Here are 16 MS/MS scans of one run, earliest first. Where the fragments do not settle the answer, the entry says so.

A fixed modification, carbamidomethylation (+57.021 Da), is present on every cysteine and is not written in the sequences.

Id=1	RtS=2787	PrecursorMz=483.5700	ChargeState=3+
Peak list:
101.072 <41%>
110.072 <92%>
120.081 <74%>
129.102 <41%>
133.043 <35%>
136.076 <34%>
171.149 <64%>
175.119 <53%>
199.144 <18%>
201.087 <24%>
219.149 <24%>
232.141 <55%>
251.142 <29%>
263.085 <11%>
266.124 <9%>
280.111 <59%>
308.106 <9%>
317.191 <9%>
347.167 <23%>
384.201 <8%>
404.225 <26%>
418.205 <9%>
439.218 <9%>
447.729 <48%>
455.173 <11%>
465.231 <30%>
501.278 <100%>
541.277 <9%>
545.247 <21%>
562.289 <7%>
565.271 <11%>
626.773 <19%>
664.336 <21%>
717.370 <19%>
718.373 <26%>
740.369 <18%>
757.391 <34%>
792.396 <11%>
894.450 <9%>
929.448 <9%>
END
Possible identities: {"CFFVHGAQPSAAR isolated at M+1": "99%"}
Annotated peaks:
  501.278 y5
  110.072 imm(H)
  120.081 imm(F)
  280.111 a2
  175.119 y1
  447.729 y9 2+
  101.072 imm(Q)
  133.043 a1
  757.391 y8
  251.142 y5 2+
  404.225 y4
  740.369 y8-NH3
  455.173 b3
  266.124 internal HGA
  317.191 y3
  439.218 y9-NH3 2+
  308.106 b2
  894.450 y9
  384.201 internal FVH
  562.289 y11-NH3 2+

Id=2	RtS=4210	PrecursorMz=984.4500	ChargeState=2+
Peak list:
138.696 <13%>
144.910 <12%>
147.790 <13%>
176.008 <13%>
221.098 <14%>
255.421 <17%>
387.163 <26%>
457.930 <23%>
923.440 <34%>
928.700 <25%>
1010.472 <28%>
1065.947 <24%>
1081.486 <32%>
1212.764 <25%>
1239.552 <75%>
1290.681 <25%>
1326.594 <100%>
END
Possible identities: {"FSSTFASSAASASTDAETTK isolated at M+1": "90%"}
Annotated peaks:
  1326.594 y14
  1239.552 y13
  923.440 y9
  1081.486 y11
  1010.472 y10

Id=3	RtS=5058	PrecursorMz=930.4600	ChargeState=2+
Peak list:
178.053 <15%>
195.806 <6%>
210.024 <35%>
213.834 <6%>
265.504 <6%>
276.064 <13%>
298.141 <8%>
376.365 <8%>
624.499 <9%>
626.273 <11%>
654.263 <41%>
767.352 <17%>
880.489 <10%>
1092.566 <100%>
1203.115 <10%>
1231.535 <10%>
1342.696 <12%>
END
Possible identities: {"DCIQHIPDTEKLFSR isolated at M+1": "90%"}
Annotated peaks:
  1092.566 y9
  654.263 b5
  767.352 b6
  276.064 b2
  1342.696 y11
  626.273 a5
  880.489 y7

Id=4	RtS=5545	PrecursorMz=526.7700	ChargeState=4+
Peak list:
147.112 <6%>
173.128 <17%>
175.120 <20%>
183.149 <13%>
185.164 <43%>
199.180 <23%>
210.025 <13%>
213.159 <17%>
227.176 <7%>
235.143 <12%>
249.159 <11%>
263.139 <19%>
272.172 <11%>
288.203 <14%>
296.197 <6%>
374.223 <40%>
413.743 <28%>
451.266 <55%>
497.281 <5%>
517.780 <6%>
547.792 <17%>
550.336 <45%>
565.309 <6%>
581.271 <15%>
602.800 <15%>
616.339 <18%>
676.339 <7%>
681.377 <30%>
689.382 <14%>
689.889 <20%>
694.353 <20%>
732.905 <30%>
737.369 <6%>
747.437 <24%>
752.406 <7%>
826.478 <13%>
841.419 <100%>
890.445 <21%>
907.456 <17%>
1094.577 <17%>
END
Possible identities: {"ARPATYTEKDAFAMVYLR isolated at M+1": "99%"}
Annotated peaks:
  451.266 y3
  550.336 y4
  681.377 y5
  890.445 b8
  175.120 y1
  602.800 b11 2+
  288.203 y2
  752.406 y6
  676.339 b12 2+
  497.281 b5

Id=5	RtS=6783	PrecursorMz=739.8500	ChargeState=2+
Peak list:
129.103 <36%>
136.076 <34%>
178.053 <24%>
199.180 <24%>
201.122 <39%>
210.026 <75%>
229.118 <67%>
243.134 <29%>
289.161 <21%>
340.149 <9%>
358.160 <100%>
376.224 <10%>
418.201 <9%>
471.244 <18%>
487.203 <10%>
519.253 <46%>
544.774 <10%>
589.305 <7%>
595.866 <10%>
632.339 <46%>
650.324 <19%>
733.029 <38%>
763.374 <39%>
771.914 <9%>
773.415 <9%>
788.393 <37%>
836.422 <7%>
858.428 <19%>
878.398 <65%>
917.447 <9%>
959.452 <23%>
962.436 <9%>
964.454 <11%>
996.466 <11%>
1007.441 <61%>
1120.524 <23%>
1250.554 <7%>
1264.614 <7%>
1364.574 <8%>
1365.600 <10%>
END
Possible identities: {"IDELEDMLTENR isolated at M+1": "99%"}
Annotated peaks:
  358.160 b3
  229.118 b2
  878.398 y7
  1007.441 y8
  632.339 y5
  519.253 y4
  763.374 y6
  201.122 a2
  243.134 internal EL
  959.452 b8
  1120.524 y9
  289.161 y2
  471.244 b4
  487.203 internal DELE
  418.201 y3
  340.149 b3-H2O
  1364.574 y11

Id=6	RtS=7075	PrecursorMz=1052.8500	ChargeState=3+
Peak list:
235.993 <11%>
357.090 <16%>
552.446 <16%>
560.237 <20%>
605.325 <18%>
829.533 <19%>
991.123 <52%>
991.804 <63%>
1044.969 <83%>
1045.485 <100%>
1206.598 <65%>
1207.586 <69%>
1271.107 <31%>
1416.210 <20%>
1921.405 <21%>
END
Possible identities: {"IAPGFEEPLIPQAPRDDGTLAECSEEVSK isolated at M+1": "60%"}
Annotated peaks:
  1044.969 y19 2+
  1206.598 y22 2+
  1271.107 y23 2+
  560.237 internal PGFEE

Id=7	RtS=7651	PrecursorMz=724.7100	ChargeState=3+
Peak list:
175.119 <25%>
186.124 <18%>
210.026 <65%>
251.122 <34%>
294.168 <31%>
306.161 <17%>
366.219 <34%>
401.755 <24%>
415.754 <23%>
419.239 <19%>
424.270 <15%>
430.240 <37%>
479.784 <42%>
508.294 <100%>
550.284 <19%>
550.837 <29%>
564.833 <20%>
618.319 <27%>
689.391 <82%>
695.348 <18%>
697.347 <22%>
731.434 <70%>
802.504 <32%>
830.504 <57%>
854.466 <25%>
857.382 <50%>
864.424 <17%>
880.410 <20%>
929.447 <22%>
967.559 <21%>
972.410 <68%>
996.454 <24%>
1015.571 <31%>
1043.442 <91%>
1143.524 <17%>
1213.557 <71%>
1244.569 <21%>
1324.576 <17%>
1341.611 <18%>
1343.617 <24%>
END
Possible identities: {"HRPIGLGVQGLADCFMLMR isolated at M+1": "99%"}
Annotated peaks:
  508.294 b10 2+
  1043.442 y8
  1213.557 y10
  731.434 b7
  972.410 y7
  830.504 b8
  857.382 y6
  479.784 b9 2+
  366.219 b7 2+
  802.504 a8
  294.168 b2
  1015.571 b10
  175.119 y1
  415.754 b8 2+
  697.347 y5
  564.833 b11 2+
  419.239 y3
  550.284 y4
  1341.611 y11
  1324.576 y11-NH3
  306.161 y2
  424.270 internal RPIG

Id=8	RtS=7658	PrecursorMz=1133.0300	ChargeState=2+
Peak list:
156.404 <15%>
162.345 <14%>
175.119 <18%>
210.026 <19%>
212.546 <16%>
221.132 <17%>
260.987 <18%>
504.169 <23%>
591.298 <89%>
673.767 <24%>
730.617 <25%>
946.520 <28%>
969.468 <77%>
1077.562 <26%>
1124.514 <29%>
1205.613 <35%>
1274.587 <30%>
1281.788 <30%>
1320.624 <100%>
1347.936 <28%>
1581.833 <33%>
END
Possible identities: {"YYGGNEFIDQMELLCQKR isolated at M+1": "90%"}
Annotated peaks:
  1320.624 y10
  591.298 y4
  969.468 y16 2+
  1205.613 y9
  946.520 y7
  1077.562 y8
  175.119 y1

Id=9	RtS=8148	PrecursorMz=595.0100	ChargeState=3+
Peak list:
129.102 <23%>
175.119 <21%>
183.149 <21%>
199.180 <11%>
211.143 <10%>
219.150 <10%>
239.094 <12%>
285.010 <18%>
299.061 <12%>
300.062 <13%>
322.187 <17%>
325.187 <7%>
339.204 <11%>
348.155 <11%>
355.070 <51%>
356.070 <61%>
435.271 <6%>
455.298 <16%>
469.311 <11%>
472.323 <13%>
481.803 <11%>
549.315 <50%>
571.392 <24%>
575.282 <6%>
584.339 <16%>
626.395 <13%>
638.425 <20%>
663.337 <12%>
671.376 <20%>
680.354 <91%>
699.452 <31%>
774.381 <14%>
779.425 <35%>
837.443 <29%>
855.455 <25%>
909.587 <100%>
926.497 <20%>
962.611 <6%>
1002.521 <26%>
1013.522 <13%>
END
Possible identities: {"QVAFEAQVPLQVVVVR isolated at M+1": "85%"}
Annotated peaks:
  909.587 y8
  699.452 y6
  571.392 y5
  175.119 y1
  455.298 y8 2+
  774.381 b7
  472.323 y4
  348.155 internal AFE
  339.204 internal PLQ
  325.187 internal QVP
  575.282 b5

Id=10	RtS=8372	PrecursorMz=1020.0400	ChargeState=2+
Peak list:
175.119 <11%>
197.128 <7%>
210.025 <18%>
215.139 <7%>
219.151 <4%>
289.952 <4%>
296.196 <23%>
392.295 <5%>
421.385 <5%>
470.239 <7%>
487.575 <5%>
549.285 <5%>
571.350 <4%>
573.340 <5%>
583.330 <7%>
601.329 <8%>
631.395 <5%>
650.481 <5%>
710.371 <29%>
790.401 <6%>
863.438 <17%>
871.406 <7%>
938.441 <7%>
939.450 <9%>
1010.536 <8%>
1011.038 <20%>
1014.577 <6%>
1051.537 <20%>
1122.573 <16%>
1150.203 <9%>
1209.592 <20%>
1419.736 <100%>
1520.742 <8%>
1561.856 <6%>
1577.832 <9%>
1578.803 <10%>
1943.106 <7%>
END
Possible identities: {"LTVFGTPLSALNMNEFKR isolated at M+1": "90%"}
Annotated peaks:
  1419.736 y12
  710.371 y12 2+
  296.196 b3-H2O
  1051.537 y8
  1011.038 prec-NH3 2+
  1209.592 y10
  1122.573 y9
  175.119 y1
  1577.832 y14
  939.450 y7 isotope
  1010.536 prec-H2O 2+
  601.329 b6-H2O
  215.139 b2
  938.441 y7
  197.128 b2-H2O

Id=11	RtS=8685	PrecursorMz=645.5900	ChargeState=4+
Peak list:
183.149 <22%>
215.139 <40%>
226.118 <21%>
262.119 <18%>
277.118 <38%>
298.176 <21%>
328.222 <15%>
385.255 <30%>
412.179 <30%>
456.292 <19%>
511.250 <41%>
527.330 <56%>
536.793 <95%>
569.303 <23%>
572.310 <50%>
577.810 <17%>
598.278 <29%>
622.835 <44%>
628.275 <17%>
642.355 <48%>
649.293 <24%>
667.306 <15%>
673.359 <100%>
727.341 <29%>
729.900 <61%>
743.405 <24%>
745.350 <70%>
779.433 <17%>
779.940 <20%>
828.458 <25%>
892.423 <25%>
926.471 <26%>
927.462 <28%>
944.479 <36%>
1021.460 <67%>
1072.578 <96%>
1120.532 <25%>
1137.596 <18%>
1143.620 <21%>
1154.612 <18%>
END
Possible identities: {"PQGEVSFFEVLTTAPFSHELSKK isolated at M+1": "99%"}
Annotated peaks:
  673.359 y12 2+
  1072.578 y9
  536.793 y9 2+
  745.350 b7
  1021.460 b9
  729.900 y13 2+
  572.310 y10 2+
  622.835 y11 2+
  511.250 b5
  215.139 internal LT
  277.118 internal FE
  412.179 b4
  598.278 b6
  727.341 b7-H2O
  1120.532 b10
  892.423 b8
  828.458 y7
  1143.620 y10
  226.118 b2
  779.940 y14 2+ isotope
  779.433 y14 2+

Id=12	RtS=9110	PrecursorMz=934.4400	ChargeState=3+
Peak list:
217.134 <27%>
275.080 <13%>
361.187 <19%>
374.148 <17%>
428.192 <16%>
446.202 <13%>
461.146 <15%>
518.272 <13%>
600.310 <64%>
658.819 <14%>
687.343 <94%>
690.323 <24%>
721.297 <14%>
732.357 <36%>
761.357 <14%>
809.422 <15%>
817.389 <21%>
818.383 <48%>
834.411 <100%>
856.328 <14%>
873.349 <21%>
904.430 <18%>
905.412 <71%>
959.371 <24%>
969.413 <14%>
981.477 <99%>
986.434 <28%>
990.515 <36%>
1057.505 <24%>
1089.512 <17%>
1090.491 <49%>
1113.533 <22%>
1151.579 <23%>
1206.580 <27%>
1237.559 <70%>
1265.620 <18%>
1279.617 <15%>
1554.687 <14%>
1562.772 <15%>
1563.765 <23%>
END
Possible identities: {"NCVNGQEAIFICENGLFFSPEQAR isolated at M+1": "90%"}
Annotated peaks:
  834.411 y7
  981.477 y8
  687.343 y6
  600.310 y5
  986.434 b9
  1151.579 y10
  873.349 b8
  817.389 y7-NH3
  1265.620 y11
  374.148 b3
  461.146 internal CENG
  969.413 b9-NH3
  1554.687 y13
  856.328 b8-NH3
  275.080 b2

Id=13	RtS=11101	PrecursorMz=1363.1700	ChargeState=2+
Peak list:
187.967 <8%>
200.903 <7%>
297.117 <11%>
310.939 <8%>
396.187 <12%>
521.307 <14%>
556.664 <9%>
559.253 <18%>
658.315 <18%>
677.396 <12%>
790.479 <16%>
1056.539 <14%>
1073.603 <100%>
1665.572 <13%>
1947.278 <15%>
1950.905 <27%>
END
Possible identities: {"EQGVYVVSACGWDSIPADLGVNFLK isolated at M+1": "60%"}
Annotated peaks:
  1073.603 y10
  559.253 b5-H2O
  658.315 b6-H2O
  790.479 y7
  521.307 y4
  396.187 b4-H2O
  677.396 y6
  297.117 b3-H2O

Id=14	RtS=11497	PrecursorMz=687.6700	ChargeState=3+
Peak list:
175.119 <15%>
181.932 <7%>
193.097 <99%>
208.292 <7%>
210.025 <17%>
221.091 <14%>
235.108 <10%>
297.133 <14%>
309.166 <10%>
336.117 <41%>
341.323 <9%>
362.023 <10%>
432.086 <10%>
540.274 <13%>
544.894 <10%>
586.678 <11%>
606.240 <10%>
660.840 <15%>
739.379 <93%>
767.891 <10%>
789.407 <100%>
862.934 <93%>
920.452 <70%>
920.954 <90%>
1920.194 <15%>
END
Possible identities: {"GYDFTGVLEWFAERVDR isolated at M+1": "90%"}
Annotated peaks:
  789.407 y13 2+
  193.097 a2
  862.934 y14 2+
  920.954 y15 2+ isotope
  920.452 y15 2+
  336.117 b3
  660.840 y10 2+
  175.119 y1
  221.091 b2

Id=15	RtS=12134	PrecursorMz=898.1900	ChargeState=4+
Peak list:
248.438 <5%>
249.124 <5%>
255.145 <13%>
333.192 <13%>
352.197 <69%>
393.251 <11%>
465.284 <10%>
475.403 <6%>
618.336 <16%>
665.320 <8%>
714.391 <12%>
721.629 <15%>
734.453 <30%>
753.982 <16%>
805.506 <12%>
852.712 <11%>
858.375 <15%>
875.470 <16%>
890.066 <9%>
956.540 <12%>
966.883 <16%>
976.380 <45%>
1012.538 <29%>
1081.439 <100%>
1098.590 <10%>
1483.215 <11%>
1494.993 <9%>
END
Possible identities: {"YSHIDM(ox)GGCSGDHPSVSFPNPLVTLVAGLVLPHV isolated at M+1": "50%", "YSHIDM(ox)GGCSGDHPSVSFPN(deam)PLVTLVAGLVLPHV": "5%"}
A deamidated peptide is hard to tell from a heavier isotope of the unmodified one.
Annotated peaks, taking the likeliest candidate:
  1081.439 b20 2+
  352.197 y3
  734.453 y7
  966.883 b18-H2O 2+
  255.145 y2
  805.506 y8
  465.284 y4

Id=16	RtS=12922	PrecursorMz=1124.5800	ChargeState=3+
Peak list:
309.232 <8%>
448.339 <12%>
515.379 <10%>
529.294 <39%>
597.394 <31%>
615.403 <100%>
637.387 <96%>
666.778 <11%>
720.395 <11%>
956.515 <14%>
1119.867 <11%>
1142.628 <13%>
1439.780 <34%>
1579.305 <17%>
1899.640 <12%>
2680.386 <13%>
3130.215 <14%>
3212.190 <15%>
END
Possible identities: {"NTPFLYDLVMTHALEWPSLSVQWLPDVAK isolated at M+1": "55%"}
Annotated peaks:
  529.294 y5
  1439.780 y13
  956.515 y8
  720.395 y13 2+

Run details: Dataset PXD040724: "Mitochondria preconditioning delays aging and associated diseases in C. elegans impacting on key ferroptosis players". The sample analysed here came from Caenorhabditis elegans. About 4000 worms per sample lysed with a TissueLyser II, in-solution tryptic digestion, micro-SPE clean-up, LC-MS/MS on a Q Exactive. Recorded for this sample: material: whole worms; extract: tryptic digest of worm lysate. Proteins were proteolysed with trypsin. Instrument for these spectra: Q Exactive.